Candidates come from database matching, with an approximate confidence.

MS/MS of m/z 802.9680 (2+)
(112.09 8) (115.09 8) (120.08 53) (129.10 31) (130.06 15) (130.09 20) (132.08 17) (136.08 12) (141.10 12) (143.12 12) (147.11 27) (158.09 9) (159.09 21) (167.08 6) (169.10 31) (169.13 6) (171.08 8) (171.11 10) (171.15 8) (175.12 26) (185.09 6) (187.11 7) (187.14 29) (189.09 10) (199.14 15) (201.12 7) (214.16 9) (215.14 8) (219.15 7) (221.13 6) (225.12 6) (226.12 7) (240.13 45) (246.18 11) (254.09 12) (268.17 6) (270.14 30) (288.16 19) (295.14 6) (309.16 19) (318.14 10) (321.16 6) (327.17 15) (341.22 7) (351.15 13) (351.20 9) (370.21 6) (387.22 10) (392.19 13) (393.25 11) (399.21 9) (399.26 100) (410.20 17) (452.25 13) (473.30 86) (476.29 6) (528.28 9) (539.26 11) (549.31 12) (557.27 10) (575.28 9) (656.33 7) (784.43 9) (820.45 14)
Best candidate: TSVVVVSLPAASTFVK
Reliability: probable, 90%
Not ruled out: none close
Molecular formula: C74H125N17O22 | Calculated monoisotopic mass: 1603.9185 Da | Precursor error: +1.8 ppm | Bond coverage: 7 of 15 | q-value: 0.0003 | Cleavage: one end was not made by the enzyme | Order not fixed by the main ion series: T1-S2, V5-L8, P9-T13
Fragment annotation: 120.08: Imm-F, 240.13: internal PAA, 129.10: y1-H2O, 270.14: b3-H2O, 147.11: y1, 130.09: y1-NH3, 288.16: b3, 327.17: internal PAAS, 820.45: y8, 246.18: y2, 393.25: y3, 189.09: b2, 387.22: b4, 575.28: internal PAASTF, 171.08: b2-H2O, 476.29: y4-H2O

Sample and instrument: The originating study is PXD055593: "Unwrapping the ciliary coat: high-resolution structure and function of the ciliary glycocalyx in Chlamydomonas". Sample organism: Chlamydomonas reinhardtii. Experimental condition: strain: M32; genotype: wild type; material: isolated cilia. Cleavage enzyme: trypsin. Which instrument and fragmentation? Q Exactive HF and HCD.